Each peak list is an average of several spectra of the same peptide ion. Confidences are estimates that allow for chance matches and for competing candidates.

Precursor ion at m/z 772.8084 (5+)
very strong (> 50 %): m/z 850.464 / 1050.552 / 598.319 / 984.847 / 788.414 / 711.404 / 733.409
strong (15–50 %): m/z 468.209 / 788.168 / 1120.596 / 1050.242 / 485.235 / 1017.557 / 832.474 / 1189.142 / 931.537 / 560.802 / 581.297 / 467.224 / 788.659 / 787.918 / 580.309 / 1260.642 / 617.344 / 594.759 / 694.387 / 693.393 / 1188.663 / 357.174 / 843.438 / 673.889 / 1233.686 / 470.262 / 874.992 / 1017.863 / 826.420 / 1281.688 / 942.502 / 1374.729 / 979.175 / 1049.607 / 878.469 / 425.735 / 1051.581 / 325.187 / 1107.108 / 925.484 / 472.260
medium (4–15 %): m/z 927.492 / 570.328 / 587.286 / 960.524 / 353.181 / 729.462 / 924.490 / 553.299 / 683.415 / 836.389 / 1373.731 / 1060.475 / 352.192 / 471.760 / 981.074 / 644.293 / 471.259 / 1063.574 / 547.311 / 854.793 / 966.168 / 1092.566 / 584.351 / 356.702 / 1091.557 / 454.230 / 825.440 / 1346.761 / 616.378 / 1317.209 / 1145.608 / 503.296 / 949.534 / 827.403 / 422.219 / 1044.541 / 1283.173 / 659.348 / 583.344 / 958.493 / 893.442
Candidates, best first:
1. Q(+0.98)AGIDLLPVGDFAWYDHVLTTSLLLGNVPARHQNK (0.98)
PTMs: deamidation on Q1 | Formula: C176H271N47O51 | Calculated monoisotopic mass: 3859.0057 Da | Protein match: 5-methyltetrahydropteroyltriglutamate--homocysteine methyltransferase (metE, P25665) | Taxon: Escherichia coli
What each peak is:
850.464  y7
984.847  y26^3
468.209  b5-H2O
1120.596  y10
931.537  y17^2
560.802  y10^2
581.297  b6-H2O
617.344  y11^2
694.387  b7-H2O
1188.663  y21^2
357.174  int AGID
673.889  y12^2
1233.686  y11
874.992  y16^2
1017.863  y27^3
1281.688  y22^2
1049.607  y19^2
878.469  y23^3
425.735  y7^2
1107.108  y20^2
927.492  y24^3
587.286  int PVGDFA
353.181  b4-H2O
981.074  y18^2
1063.574  y9
854.793  y22^3
1346.761  y12
1317.209  y23^2
949.534  y8

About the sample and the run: Sampled organism(s): Escherichia coli. The fragmentation method was HCD.